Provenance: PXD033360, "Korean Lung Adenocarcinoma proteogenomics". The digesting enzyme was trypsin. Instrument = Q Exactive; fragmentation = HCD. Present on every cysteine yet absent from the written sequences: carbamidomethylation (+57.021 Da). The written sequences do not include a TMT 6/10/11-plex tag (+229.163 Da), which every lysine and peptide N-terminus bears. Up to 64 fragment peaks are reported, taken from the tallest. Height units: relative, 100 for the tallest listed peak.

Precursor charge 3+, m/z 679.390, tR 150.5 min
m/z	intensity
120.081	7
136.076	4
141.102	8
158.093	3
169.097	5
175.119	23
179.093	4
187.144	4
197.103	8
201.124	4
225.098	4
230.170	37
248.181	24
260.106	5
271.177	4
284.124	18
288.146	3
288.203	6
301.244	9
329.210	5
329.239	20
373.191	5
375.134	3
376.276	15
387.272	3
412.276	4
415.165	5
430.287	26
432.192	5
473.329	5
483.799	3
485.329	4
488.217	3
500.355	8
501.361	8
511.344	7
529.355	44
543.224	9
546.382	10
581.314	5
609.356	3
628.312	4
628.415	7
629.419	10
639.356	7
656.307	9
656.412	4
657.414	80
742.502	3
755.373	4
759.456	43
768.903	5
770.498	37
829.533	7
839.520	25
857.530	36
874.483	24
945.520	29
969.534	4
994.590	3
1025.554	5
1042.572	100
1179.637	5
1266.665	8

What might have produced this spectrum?
1. VTVQLSHPADMQLVLR (confident)

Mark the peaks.
1042.57 -> y9; 657.41 -> b4; 529.36 -> b3; 759.46 -> y6; 770.50 -> b5; 230.17 -> whole tag; 857.53 -> b6; 945.52 -> y8; 430.29 -> b2; 839.52 -> b6-H2O; 874.48 -> y7; 175.12 -> y1; 329.24 -> b1; 284.12 -> int(PAD); 629.42 -> a4; 656.31 -> int(PADMQL); 543.22 -> int(PADMQ); 301.24 -> a1; 501.36 -> a3; 141.10 -> int(PA-CO); 500.36 -> y4; 197.10 -> int(SH-CO); 1266.67 -> y11; 829.53 -> a6; 628.42 -> y5; 639.36 -> b10^2+; 511.34 -> b3-H2O; 288.20 -> y2; 581.31 -> y10-H2O^2+; 768.90 -> b12^2+; 415.17 -> int(PADM); 260.11 -> int(MQ); 373.19 -> int(MQL); 1179.64 -> y10; 169.10 -> int(PA); 1025.55 -> y9-NH3; 225.10 -> int(SH); 201.12 -> int(TV); 271.18 -> y2-NH3; 412.28 -> b2-H2O; 994.59 -> b7; 387.27 -> y3; 158.09 -> y1-NH3; 488.22 -> int(DMQL); 742.50 -> a5; 375.13 -> int(DMQ)

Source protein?
Kinesin-like protein KIF13B (KIF13B, Q9NQT8), residues 1253 to 1268.

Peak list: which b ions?
b1, b2, b3, b4, b5, b6, b7, b10 and b12.

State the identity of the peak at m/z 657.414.
That peak, m/z 657.414, is b4: the first 4 residues (VTVQ), charge 1+.

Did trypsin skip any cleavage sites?
It has none.